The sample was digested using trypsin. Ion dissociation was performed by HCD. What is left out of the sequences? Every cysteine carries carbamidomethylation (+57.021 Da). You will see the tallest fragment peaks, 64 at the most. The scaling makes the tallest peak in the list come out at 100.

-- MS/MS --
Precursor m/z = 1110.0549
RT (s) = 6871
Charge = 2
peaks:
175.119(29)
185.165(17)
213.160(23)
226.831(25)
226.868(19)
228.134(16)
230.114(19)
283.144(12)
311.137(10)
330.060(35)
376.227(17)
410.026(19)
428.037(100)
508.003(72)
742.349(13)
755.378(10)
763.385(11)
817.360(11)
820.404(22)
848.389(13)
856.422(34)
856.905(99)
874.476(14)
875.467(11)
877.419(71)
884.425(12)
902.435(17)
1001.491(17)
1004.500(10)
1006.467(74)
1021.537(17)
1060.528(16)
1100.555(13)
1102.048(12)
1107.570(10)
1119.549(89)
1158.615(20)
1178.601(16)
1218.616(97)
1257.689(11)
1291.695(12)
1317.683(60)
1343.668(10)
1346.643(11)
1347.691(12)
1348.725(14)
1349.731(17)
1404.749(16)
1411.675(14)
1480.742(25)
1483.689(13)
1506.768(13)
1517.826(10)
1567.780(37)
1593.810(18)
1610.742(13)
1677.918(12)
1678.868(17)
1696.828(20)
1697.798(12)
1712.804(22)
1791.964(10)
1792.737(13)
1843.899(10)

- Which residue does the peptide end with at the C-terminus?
  Arginine, written R.

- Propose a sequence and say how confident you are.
  VLYFESYVVIEGGMTNLER [0.99]

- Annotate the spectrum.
  1218.616: y11 | 1119.549: y10 | 1006.467: y9 | 877.419: y8 | 1317.683: y12 | 1567.780: y14 | 175.119: y1 | 1480.742: y13 | 213.160: b2 | 820.404: y7 | 1696.828: y15 | 185.165: a2 | 376.227: b3 | 902.435: b7 | 1001.491: b8 | 228.134: int NL | 1060.528: y18²⁺ | 1100.555: b9 | 283.144: int YF-CO | 884.425: b7-H2O | 763.385: y6 | 311.137: int YF | 1843.899: y16